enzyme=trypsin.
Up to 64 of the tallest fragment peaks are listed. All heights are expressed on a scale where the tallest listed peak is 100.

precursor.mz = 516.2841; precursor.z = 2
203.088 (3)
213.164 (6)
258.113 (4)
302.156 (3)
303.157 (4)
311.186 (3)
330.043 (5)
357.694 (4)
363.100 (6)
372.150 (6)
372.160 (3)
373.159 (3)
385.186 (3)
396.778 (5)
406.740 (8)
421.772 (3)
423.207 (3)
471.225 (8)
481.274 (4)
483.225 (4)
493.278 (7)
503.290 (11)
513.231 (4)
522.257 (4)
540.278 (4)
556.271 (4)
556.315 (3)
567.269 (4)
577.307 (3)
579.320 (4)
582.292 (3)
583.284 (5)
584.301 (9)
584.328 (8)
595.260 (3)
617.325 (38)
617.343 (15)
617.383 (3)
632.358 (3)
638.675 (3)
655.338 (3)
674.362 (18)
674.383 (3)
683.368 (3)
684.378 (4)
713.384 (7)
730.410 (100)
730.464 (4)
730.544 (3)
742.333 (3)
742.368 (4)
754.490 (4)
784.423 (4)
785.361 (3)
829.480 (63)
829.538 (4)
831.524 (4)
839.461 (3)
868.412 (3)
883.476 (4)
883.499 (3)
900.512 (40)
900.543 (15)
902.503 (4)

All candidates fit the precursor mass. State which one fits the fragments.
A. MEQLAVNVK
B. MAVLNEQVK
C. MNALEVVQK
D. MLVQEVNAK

Answer: B (MAVLNEQVK). Counting the matched b and y ions gives 1 for A, 7 for B, 1 for C and 1 for D.

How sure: 0.99
Marked peaks: 203.088 = b(2), 302.156 = b(3), 372.150 = NEQ internal, 471.225 = NEQV internal, 503.290 = y(4), 617.325 = y(5), 713.384 = y(6)-NH3, 730.410 = y(6), 829.480 = y(7), 868.412 = b(8)-NH3, 883.499 = y(8)-NH3, 900.512 = y(8)